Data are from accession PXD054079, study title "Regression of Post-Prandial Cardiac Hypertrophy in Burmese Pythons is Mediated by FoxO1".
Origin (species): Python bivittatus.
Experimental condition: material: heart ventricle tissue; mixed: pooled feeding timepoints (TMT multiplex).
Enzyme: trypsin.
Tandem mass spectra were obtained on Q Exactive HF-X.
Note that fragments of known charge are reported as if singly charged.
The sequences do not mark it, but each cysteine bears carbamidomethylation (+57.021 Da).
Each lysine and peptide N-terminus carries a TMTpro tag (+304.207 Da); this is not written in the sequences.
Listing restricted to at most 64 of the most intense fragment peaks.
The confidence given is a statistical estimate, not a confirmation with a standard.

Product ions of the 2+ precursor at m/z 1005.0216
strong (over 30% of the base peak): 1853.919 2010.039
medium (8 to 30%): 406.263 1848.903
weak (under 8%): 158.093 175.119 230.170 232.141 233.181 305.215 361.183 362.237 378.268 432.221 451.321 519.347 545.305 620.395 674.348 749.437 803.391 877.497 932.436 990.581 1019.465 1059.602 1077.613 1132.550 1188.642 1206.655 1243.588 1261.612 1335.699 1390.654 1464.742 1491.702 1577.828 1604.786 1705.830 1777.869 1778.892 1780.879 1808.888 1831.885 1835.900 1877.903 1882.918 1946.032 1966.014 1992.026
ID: TLTEQLSEEELAEGR (confident, 99%)
Modifications: only the fixed ones; Formula: C78[13C]7H142N20[15N]2O33; Theoretical neutral mass: 2008.0285 Da; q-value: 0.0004; From protein: Malic enzyme (ME2, A0A9F5MRL0); Residues: 497-511; Observed mass: 2008.029 Da; Order taken from the database: none
Assignments: 158.093 y1-NH3; 175.119 y1; 232.141 y2; 305.215 intact tag; 361.183 y3; 378.268 a1; 406.263 b1; 432.221 y4; 519.347 b2; 545.305 y5; 620.395 b3; 674.348 y6; 749.437 b4; 803.391 y7; 877.497 b5; 932.436 y8; 990.581 b6; 1019.465 y9; 1059.602 b7-H2O; 1077.613 b7; 1132.550 y10; 1188.642 b8-H2O; 1206.655 b8; 1243.588 y11-NH3; 1335.699 b9; 1464.742 b10; 1577.828 b11